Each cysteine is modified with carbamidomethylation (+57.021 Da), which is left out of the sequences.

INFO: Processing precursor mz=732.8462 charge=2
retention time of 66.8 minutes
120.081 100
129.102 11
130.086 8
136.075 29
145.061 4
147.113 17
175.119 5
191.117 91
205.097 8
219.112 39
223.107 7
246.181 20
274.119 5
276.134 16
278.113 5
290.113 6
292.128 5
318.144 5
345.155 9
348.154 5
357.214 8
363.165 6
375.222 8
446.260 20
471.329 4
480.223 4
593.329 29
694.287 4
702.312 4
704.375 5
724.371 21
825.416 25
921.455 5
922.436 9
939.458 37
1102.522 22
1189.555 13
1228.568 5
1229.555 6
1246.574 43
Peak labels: y1 +K (147.113) | y2 +V (246.181) | y3 +E (375.222) | y4 +A (446.260) | y5 +F (593.329) | y6 +M (724.371) | y7 +T (825.416) | y8 +N (939.458) | y9 +Y (1102.522) | y10 +S (1189.555) | y11 +G (1246.574) | b2 +AF (219.112) | b3 +G (276.134) | b4 +S (363.165) | y1-H2O (129.102) | y1-NH3 (130.086) | y3-H2O (357.214) | y8-H2O (921.455) | y8-NH3 (922.436) | y11-H2O (1228.568) | y11-NH3 (1229.555) | b4-H2O (345.155) | a2 (191.117) | int GS (145.061) | int FG (205.097) | int FGS-H2O (274.119) | int YN (278.113) | int FGS (292.128) | int FAE (348.154) | Imm-F (120.081) | Imm-Y (136.075)
Top candidate: AFGSYNTMFAEVK
Confidence: very high, 99%
Not ruled out: none close
Modifications: none
Elemental formula: C67H97N15O20S
Organism: Segatella baroniae
Residues whose order the peaks leave open: A1-F2

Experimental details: The analysed material came from Segatella baroniae B14. Sample details: strain: B14; material: cells; medium: M2-B. The protein sample was treated with trypsin for digestion. Spectra from Q Exactive HF, fragmentation method HCD.